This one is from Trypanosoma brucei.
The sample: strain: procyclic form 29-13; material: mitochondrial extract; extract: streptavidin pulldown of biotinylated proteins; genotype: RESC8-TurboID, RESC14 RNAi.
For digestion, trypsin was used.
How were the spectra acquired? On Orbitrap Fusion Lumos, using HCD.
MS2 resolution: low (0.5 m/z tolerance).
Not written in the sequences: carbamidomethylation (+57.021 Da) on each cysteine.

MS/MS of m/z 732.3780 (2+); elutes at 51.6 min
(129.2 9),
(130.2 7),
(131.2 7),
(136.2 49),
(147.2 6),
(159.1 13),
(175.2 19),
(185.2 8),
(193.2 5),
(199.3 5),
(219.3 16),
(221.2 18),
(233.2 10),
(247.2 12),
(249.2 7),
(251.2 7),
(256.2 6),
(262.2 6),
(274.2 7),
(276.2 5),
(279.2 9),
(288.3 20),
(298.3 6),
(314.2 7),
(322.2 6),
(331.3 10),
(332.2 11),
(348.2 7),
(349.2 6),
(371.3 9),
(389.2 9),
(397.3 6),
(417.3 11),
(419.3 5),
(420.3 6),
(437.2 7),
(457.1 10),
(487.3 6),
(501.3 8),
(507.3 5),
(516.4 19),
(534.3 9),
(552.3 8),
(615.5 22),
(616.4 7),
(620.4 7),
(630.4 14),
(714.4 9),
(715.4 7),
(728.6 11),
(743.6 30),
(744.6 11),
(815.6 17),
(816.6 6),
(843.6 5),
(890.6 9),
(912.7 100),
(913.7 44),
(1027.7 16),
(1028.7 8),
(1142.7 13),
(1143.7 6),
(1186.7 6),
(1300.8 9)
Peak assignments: 175.2 [y1] | 193.2 [a2] | 221.2 [b2] | 288.3 [y2] | 322.2 [b3] | 417.3 [y3] | 419.3 [b4-H2O] | 437.2 [b4] | 457.1 [y8 2+] | 516.4 [y4] | 534.3 [b5-H2O] | 552.3 [b5] | 615.5 [y5] | 616.4 [y5 M+1] | 728.6 [y6] | 815.6 [y7] | 816.6 [y7 M+1] | 912.7 [y8] | 913.7 [y8 M+1] | 1027.7 [y9] | 1028.7 [y9 M+1] | 1142.7 [y10] | 1143.7 [y10 M+1] | 1300.8 [y12]
What it could be:
- YGTDDPSLVVELR: almost certain, 99%
Formula: C64H102N16O23; Precursor error: +7.6 ppm; Share of listed intensity explained: 51%; Bond coverage: 12 of 12; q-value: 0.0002; Protein: Phosphatidylinositol 4-phosphate 5-kinase (Tb07.21H15.560, Q57XR1); Organism: Trypanosoma brucei